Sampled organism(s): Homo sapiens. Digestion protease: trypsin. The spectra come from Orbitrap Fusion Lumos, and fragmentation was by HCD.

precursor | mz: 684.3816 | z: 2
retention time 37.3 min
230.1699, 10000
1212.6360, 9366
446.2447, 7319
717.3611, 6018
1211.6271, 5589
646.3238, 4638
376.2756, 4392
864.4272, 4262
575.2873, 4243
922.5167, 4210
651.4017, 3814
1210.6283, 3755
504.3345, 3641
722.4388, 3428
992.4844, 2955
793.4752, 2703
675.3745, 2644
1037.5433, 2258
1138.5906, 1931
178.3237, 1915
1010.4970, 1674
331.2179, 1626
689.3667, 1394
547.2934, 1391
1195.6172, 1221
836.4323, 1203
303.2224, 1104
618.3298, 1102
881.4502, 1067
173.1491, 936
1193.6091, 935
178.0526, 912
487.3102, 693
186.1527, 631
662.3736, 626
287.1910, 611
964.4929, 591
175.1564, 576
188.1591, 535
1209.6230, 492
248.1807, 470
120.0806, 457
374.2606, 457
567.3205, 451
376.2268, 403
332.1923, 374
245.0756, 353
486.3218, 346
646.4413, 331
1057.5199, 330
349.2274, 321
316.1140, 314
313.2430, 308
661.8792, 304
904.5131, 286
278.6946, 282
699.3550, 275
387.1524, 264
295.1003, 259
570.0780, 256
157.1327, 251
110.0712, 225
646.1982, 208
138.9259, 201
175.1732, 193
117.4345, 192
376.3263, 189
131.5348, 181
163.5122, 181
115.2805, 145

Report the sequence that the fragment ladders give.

The 2+ precursor ion, m/z 684.3816, has neutral mass 1366.749 Da.

y series (read from the C-terminus; start 19.018, water plus a proton):
y1 376.2756: +357.2578 = K(+229.16)
y2 504.3345: +128.0589 = Q
y3 651.4017: +147.0672 = F
y4 722.4388: +71.0371 = A
y5 793.4752: +71.0364 = A
y6 922.5167: +129.0415 = E
y7 1037.5433: +115.0266 = D
What remains between the final y ion and the whole peptide (MH+)? 330.21 = T with the terminal +229.16

b fragments, read from the N-terminus, starting with one proton (1.007):
b1 331.2179: +330.2106 = T with the terminal +229.16
b2 446.2447: +115.0268 = D
b3 575.2873: +129.0426 = E
b4 646.3238: +71.0365 = A
b5 717.3611: +71.0373 = A
b6 864.4272: +147.0661 = F
b7 992.4844: +128.0572 = Q
Mass difference, last b ion to MH+ minus H2O: 357.26 = K(+229.16)

So the match is [TMT6plex]-TDEAAFQK[TMT6plex], and its mass works out to 1366.750 Da.

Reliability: 99%
Annotated peaks:
376.2756	y1
504.3345	y2
651.4017	y3
722.4388	y4
793.4752	y5
922.5167	y6
1037.5433	y7
331.2179	b1
446.2447	b2
575.2873	b3
646.3238	b4
717.3611	b5
864.4272	b6
992.4844	b7
486.3218	y2-H2O
487.3102	y2-NH3
904.5131	y6-H2O
699.3550	b5-H2O
303.2224	a1
547.2934	a3
618.3298	a4
689.3667	a5
836.4323	a6
964.4929	a7
675.3745	prec-H2O++
245.0756	int. DE
316.1140	int. DEA
387.1524	int. DEAA
120.0806	imm F
230.1699	tag ion